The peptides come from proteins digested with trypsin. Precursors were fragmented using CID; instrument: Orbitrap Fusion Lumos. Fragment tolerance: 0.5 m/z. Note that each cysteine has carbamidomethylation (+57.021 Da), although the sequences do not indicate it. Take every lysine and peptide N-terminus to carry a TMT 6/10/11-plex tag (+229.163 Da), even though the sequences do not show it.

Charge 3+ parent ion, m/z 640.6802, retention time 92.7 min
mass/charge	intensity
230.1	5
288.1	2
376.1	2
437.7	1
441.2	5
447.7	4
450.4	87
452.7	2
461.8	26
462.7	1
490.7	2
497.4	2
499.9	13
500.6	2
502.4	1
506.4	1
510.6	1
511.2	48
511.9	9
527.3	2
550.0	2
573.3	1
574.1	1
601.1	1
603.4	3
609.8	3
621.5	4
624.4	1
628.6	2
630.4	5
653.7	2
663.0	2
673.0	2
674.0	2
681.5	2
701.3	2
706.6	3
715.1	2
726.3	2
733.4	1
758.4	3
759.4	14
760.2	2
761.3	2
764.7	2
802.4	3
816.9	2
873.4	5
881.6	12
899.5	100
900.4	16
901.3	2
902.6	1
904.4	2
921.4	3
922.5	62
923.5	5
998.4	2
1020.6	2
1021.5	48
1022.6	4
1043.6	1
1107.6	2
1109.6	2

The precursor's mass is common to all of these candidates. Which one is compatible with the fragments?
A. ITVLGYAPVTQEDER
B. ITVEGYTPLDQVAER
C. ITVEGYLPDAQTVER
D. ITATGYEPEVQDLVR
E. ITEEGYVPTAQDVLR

ITEEGYVPTAQDVLR, listed as E. Ion types: b and y; matched: 0 for A, 1 for B, 1 for C, 4 for D and 15 for E.

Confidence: confident, 99%
Fragment assignments: 630.4 y5+ | 802.4 y7+ | 899.5 y8+ | 450.4 y8++ | 499.9 y9++ | 609.8 y11++ | 759.4 b5+ | 922.5 b6+ | 461.8 b6++ | 1021.5 b7+ | 511.2 b7++ | 816.9 b13++ | 873.4 b14++ | 904.4 b6-H2O+ | 758.4 b12-H2O++ | 900.4 y8+ 13C | 923.5 b6+ 13C | 1022.6 b7+ 13C